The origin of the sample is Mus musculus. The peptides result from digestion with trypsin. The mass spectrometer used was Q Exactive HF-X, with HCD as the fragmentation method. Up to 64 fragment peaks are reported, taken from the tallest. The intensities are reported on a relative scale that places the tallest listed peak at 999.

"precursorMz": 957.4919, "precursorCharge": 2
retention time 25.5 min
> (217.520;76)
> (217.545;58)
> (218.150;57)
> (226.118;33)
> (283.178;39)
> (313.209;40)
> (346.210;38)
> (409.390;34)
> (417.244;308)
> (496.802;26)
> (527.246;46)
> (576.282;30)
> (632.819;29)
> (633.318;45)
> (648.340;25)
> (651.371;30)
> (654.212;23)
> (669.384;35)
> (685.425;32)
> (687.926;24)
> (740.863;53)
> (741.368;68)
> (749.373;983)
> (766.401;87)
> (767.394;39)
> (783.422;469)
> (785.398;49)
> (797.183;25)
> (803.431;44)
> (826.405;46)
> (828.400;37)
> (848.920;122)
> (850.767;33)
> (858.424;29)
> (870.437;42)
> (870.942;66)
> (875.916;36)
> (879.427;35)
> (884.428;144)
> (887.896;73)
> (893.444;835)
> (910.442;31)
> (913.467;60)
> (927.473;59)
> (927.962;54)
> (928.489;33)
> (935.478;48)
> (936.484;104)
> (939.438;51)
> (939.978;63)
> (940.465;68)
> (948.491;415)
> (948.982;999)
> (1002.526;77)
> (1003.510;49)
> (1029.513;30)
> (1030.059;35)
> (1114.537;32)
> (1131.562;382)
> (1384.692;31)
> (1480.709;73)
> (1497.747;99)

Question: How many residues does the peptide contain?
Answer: 17 residues in total.

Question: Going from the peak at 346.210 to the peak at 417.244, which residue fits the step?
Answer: Gap 71.034: alanine (A), residue mass 71.037.

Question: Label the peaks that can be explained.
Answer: {"y2": 218.150, "b2": 313.209, "y3": 346.210, "y4": 417.244, "b10-NH3 2+": 576.282, "b11-NH3 2+": 632.819, "y6": 633.318, "b5-NH3": 651.371, "b13-NH3 2+": 740.863, "b13-NH3 2+ 13C": 741.368, "b13 2+": 749.373, "b6-NH3": 766.401, "b6": 783.422, "y8": 803.431, "b15 2+": 848.920, "y16-H2O 2+": 870.437, "y16-NH3 2+": 870.942, "b16-NH3 2+": 875.916, "y16 2+": 879.427, "b16 2+": 884.428, "y9-H2O": 913.467, "p-H2O 2+": 948.491, "p-NH3 2+": 948.982, "y10": 1002.526, "y11-NH3": 1114.537, "y11": 1131.562, "b13-NH3": 1480.709, "b13": 1497.747}

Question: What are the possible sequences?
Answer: RRQVQDEAQGLTDAQAK
Posterior probability: 0.99